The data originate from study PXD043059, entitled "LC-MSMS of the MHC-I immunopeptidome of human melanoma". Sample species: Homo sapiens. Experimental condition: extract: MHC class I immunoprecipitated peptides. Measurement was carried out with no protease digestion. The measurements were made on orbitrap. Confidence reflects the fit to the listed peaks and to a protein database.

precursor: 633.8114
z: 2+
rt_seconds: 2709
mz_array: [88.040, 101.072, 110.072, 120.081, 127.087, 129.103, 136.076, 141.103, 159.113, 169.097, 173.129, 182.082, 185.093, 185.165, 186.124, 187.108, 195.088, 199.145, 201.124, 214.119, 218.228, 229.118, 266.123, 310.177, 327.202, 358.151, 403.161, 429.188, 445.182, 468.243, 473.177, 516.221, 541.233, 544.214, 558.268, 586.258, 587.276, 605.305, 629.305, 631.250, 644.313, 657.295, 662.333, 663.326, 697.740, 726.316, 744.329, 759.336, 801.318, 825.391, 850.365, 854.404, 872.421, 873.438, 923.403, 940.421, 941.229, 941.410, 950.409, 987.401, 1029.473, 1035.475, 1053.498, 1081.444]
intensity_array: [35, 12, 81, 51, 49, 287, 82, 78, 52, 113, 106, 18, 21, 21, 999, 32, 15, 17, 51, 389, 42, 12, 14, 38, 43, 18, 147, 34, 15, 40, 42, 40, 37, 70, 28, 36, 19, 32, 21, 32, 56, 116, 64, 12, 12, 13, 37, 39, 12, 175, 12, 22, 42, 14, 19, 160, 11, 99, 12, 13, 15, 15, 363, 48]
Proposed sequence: NVIDYGHASKY - 99%
Modified residues: none; Error: +3.3 ppm; Matched intensity: 59%; Bond coverage: 8 of 10; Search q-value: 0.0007; Protein match: Zinc finger protein 638 (ZNF638, Q14966); Location: 207-217; Observed mass: 1265.608 Da
Fragment matches: Imm-D (88.040), Imm-H (110.072), Imm-Y (136.076), y1 (182.082), a2 (186.124), internal GH (195.088), internal ID-CO (201.124), b2 (214.119), internal ID (229.118), y2 (310.177), b3 (327.202), internal YGH (358.151), internal YGHA (429.188), y4 (468.243), internal DYGH (473.177), y5 (605.305), b6-H2O (644.313), y6 (662.333), y7 (825.391), y8 (940.421), y9 (1053.498)